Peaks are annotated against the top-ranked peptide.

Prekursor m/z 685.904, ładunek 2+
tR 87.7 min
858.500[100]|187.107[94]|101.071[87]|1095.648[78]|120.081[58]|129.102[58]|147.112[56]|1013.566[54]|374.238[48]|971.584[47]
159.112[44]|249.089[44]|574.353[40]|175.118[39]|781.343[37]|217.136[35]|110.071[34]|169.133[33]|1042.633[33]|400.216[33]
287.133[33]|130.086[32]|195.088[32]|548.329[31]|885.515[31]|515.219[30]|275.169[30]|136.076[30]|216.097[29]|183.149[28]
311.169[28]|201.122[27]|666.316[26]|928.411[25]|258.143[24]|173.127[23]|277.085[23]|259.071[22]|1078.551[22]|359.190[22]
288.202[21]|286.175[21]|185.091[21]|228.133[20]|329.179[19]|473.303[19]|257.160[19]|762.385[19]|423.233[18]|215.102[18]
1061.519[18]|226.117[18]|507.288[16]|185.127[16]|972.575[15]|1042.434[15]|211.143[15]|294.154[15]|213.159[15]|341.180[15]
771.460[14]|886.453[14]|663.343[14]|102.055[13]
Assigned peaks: {"147.112": "y1 +K", "275.169": "y2 +Q", "374.238": "y3 +V", "473.303": "y4 +V", "574.353": "y5 +T", "858.500": "y8 +GNI", "971.584": "y9 +L", "201.122": "b2 +LS", "329.179": "b3 +Q", "400.216": "b4 +A", "129.102": "y1-18", "130.086": "y1-17", "257.160": "y2-18", "258.143": "y2-17", "311.169": "b3-18", "173.127": "a2", "287.133": "int. SQA", "101.071": "imm Q"}
Sequence: LSQALGNITVVQK
Reliability: 99%
Modified residues: none
Calculated mass: 1369.7929 Da
Explained intensity: 36%
Bond coverage: 9 of 12
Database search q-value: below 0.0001
Protein's organism: Mus musculus
Neutral mass: 1369.793 Da
Stretches of unproven order: L1-S2, G6-I8

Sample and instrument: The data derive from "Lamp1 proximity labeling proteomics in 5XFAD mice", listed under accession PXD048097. The biological source of the sample is Mus musculus. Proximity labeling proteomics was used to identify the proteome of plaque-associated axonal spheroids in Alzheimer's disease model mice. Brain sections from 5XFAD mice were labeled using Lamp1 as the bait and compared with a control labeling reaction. Digest: trypsin. Mass spectrometer Q Exactive, fragmentation HCD.